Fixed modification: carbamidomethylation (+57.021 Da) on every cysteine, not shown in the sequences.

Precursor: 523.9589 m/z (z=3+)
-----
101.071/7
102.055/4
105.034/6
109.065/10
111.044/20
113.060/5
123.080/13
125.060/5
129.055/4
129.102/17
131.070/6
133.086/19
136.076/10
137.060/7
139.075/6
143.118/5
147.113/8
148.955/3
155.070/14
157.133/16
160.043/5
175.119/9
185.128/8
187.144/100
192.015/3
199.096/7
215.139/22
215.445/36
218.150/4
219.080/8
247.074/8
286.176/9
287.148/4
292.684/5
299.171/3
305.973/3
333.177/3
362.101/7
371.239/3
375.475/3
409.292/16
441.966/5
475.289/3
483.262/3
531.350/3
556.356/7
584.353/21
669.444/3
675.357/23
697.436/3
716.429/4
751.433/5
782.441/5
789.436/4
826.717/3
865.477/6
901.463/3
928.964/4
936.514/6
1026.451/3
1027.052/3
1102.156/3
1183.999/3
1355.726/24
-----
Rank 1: TIALETEIDGRPVR
Match confidence: high, 90%
Modified residues: none
Molecular formula: C67H116N20O23
Precursor mass error: +1.7 ppm
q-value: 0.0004
Protein's organism: Synechocystis sp.
Observed mass: 1568.855 Da
Order taken from the database: T1-I2, L4-D9, G10-R11, P12-V13
Fragment annotation:
102.055	imm. E
175.119	y1
187.144	a2
215.139	b2
286.176	b3
292.684	y5^2+
371.239	y3
1355.726	y12

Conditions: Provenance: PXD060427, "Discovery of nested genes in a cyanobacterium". Species sampled: Synechocystis sp. PCC 6803. Sample details: strain: PCC 6803; material: cells; genotype: wild type with plasmid pVZ322S expressing Chr1_116115-3xFLAG; treatment: bait: Chr1_116115-3xFLAG; time: 24 h after rhamnose induction; medium: CD medium (high-density cultivation); extract: anti-FLAG co-immunoprecipitation eluate. Protease used: trypsin. MS/MS acquired on Q Exactive HF. Note that fragments of known charge are reported as if singly charged.